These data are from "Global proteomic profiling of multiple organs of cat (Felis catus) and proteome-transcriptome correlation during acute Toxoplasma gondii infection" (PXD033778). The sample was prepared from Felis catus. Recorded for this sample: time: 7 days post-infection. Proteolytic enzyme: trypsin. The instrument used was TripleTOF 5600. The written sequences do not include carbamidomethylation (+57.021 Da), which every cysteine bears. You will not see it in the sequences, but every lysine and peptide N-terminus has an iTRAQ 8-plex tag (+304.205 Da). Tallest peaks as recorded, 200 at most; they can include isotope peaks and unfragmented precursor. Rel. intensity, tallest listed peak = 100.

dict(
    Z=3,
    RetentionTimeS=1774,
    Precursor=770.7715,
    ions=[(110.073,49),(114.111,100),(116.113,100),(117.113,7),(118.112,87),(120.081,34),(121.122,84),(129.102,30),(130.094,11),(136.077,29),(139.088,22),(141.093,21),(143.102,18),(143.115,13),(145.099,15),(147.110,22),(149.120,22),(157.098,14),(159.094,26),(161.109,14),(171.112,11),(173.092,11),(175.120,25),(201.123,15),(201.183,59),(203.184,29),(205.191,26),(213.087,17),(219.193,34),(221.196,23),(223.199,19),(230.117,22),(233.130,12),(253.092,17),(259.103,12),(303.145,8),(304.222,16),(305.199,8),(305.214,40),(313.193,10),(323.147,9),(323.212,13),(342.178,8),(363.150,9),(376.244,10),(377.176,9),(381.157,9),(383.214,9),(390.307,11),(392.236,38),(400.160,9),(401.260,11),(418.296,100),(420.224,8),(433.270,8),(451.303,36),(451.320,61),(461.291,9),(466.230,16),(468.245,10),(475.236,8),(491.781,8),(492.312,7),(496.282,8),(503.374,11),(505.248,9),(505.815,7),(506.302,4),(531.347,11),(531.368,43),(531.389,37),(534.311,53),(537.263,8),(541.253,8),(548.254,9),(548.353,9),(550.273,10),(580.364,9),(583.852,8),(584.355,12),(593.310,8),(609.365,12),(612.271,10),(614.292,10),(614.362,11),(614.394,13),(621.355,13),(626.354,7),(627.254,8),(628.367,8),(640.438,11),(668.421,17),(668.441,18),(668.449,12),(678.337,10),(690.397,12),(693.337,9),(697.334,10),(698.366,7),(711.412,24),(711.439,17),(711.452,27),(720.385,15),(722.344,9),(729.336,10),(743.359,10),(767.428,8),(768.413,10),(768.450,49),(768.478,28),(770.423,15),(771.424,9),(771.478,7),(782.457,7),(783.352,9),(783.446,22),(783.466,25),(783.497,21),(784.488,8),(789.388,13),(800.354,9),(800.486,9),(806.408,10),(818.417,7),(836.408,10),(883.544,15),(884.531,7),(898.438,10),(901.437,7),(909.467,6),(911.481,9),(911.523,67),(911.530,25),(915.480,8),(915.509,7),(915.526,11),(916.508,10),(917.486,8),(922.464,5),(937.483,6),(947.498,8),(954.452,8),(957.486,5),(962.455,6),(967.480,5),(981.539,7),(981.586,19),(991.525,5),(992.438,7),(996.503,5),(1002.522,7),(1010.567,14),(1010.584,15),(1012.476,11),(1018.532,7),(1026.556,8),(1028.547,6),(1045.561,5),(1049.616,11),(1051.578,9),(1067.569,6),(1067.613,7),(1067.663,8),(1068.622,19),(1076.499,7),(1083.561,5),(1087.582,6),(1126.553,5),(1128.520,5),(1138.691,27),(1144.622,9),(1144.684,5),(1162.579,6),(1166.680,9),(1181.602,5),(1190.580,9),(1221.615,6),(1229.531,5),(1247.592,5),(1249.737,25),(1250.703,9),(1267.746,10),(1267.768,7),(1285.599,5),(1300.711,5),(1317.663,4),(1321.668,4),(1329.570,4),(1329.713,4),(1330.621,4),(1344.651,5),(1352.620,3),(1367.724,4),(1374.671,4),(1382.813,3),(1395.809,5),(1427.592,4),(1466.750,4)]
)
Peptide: LLHDQVGVTQFGPYK
P(correct): 0.99
Lower-ranked matches: none found
PTMs: only the fixed ones
Cleavages seen: 14 of 14
Protein: Coatomer subunit alpha (COPA, A0ABI7WVH3)
Position in protein: 951-965
Protein's organism: Felis catus
Neutral mass: 2309.293 Da
Peaks accounted for:
110.073,imm. H
114.111,reporter ion
116.113,reporter ion
117.113,reporter ion
118.112,reporter ion
121.122,reporter ion
136.077,imm. Y
305.214,cleaved tag
390.307,a1+
392.236,b4++
418.296,b1+
451.320,y1+
531.389,b2+
534.311,b7++
583.852,b8++
614.394,y2+
640.438,a3+
668.441,b3+
711.439,y3+
768.450,y4+
783.466,b4+
911.523,b5+
915.526,y5+
1010.584,b6+
1026.556,y6-NH3+
1049.616,b7-H2O+
1067.613,b7+
1138.691,a8+
1144.622,y7+
1166.680,b8+
1249.737,b9-H2O+
1250.703,b9-NH3+
1267.746,b9+
1300.711,y9+
1395.809,b10+